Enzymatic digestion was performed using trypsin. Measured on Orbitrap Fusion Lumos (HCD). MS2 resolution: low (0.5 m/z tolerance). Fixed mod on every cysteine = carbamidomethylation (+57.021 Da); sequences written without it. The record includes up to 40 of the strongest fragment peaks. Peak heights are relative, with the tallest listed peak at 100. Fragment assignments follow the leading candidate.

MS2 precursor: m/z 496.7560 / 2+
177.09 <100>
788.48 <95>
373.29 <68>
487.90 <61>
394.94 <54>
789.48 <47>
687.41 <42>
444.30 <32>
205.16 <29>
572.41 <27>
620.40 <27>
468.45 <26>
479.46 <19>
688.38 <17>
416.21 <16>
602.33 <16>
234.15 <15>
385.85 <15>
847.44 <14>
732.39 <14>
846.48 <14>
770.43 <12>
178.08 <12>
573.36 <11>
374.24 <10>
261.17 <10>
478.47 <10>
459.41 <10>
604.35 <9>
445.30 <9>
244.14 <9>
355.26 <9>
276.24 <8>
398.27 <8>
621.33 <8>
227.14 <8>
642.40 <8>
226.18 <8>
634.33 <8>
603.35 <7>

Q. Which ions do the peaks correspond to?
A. 276.24 is y2+ | 373.29 is y3+ | 444.30 is y4+ | 572.41 is y5+ | 687.41 is y6+ | 788.48 is y7+ | 394.94 is y7++ | 468.45 is y8++ | 205.16 is b2+ | 620.40 is b6+ | 846.48 is b8+ | 355.26 is y3-H2O+ | 770.43 is y7-H2O+ | 602.33 is b6-H2O+ | 177.09 is a2+ | 487.90 is precursor-H2O++ | 374.24 is y3+ M+1 | 445.30 is y4+ M+1 | 573.36 is y5+ M+1 | 621.33 is b6+ M+1 | 688.38 is y6+ M+1 | 789.48 is y7+ M+1

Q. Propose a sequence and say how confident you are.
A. GFTDKAPEK
Certainty: 0.99

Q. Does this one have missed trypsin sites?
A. 1 left uncut: after K5.

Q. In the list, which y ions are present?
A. y2, y3, y4, y5, y6, y7 and y8.

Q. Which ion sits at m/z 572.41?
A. The peak at m/z 572.41 belongs to y5+, i.e. the last 5 residues (KAPEK), charge 1+.

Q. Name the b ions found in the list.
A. b2, b6 and b8.